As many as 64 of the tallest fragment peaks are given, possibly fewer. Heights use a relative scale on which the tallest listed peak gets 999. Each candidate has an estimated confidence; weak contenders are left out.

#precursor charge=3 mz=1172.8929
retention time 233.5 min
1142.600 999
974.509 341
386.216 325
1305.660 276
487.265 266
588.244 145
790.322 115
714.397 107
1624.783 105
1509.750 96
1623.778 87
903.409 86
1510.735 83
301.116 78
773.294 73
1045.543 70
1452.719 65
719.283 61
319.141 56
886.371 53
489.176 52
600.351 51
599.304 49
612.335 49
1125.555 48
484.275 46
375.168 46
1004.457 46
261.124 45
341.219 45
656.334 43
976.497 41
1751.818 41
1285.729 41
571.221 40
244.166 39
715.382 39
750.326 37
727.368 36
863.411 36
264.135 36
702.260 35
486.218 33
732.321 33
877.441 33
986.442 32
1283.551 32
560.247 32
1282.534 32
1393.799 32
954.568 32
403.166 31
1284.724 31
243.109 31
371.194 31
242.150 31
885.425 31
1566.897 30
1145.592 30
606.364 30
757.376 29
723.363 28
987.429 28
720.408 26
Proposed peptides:
- NADMGVMALTYDPTTALQNGFYPAPYNITPNR (very strong)
Modified residues: none; Molecular formula: C156H234N40O49S2; Precursor mass error: +2.2 ppm; From protein: RNA-binding motif, single-stranded-interacting protein 2 (RBMS2, Q15434); Taxon: Homo sapiens
Labelled peaks: {"242.150": "internal-LQ", "243.109": "internal-QN", "261.124": "internal-YP", "301.116": "b(3)", "319.141": "internal-NGF", "371.194": "internal-PTTA", "375.168": "internal-PYN", "386.216": "y(3)", "403.166": "internal-DMGV", "484.275": "internal-PTTAL", "487.265": "y(4)", "489.176": "b(5)", "560.247": "a(6)", "571.221": "b(6)-NH3", "588.244": "b(6)", "600.351": "y(5)", "612.335": "internal-PTTALQ", "702.260": "b(7)-NH3", "714.397": "y(6)", "719.283": "b(7)", "773.294": "b(8)-NH3", "790.322": "b(8)", "877.441": "y(7)", "886.371": "b(9)-NH3", "903.409": "b(9)", "974.509": "y(8)", "986.442": "b(10)-H2O", "987.429": "b(10)-NH3", "1004.457": "b(10)", "1045.543": "y(9)", "1125.555": "y(10)-NH3", "1142.600": "y(10)", "1282.534": "b(12)", "1305.660": "y(11)", "1452.719": "y(12)", "1509.750": "y(13)", "1623.778": "y(14)", "1624.783": "y(14)+i"}

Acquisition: In terms of species, the sample is from Homo sapiens. Experimental condition: material: cell line; strain: CAOV3. The protease used was trypsin. Precursors were fragmented using HCD.